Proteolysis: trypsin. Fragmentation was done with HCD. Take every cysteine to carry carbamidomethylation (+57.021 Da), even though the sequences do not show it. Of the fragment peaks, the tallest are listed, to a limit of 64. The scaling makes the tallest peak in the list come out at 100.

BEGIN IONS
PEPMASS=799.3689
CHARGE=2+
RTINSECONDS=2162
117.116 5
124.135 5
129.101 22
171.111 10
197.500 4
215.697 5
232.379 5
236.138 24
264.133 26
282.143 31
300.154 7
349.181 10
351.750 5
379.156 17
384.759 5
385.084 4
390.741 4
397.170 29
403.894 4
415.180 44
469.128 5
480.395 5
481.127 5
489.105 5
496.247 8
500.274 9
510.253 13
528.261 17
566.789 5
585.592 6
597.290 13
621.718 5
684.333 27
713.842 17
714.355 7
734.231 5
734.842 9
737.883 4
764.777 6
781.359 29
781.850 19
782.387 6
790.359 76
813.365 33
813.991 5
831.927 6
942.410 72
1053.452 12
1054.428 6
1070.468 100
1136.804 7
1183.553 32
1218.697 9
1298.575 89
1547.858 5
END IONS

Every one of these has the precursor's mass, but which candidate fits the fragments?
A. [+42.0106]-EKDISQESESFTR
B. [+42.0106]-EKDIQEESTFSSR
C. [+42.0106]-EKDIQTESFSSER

Choice B ([+42.0106]-EKDIQEESTFSSR). Compare the matched b and y ions: 7 for A, 13 for B and 8 for C.

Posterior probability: 99%
Annotation:
m/z 282.143: b2-H2O
m/z 300.154: b2
m/z 349.181: y3
m/z 397.170: b3-H2O
m/z 415.180: b3
m/z 496.247: y4
m/z 510.253: b4-H2O
m/z 528.261: b4
m/z 597.290: y5
m/z 684.333: y6
m/z 713.842: y12^2
m/z 790.359: precursor-H2O^2
m/z 813.365: y7
m/z 942.410: y8
m/z 1053.452: y9-NH3
m/z 1070.468: y9
m/z 1183.553: y10
m/z 1298.575: y11